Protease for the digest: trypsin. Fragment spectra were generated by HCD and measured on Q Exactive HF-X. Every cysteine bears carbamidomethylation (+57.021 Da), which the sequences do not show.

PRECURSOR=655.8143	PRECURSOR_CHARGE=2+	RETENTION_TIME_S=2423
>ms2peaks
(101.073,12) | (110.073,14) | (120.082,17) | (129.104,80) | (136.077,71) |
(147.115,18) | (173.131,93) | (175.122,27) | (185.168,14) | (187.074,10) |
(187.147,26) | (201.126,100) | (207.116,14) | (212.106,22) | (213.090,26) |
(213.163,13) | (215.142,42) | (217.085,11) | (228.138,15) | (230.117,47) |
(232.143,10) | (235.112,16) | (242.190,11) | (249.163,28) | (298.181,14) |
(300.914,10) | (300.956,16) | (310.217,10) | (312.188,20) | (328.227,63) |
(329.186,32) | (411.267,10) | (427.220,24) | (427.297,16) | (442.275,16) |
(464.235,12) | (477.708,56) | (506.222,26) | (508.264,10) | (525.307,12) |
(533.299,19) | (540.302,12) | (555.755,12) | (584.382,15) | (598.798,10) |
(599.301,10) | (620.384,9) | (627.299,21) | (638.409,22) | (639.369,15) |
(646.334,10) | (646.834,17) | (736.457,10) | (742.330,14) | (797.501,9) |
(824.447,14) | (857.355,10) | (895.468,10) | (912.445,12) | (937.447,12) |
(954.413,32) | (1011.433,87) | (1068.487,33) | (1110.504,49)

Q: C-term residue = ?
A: Residue: arginine (R).

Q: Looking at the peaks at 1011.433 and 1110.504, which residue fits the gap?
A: The match is valine (V): gap 99.071, residue mass 99.068.

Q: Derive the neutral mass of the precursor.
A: Using (m/z − 1.00728) × 2, the mass is 1309.614 Da.

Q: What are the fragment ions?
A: 201.13 = b2 | 173.13 = a2 | 1011.43 = y9 | 136.08 = imm(Y) | 477.71 = y8++ | 1110.50 = y10 | 954.41 = y8 | 175.12 = y1 | 506.22 = y9++ | 627.30 = y5 | 742.33 = y6 | 555.76 = y10++ | 464.24 = y4 | 857.36 = y7

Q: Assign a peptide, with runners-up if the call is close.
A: TVVGPDDYASMR [0.99]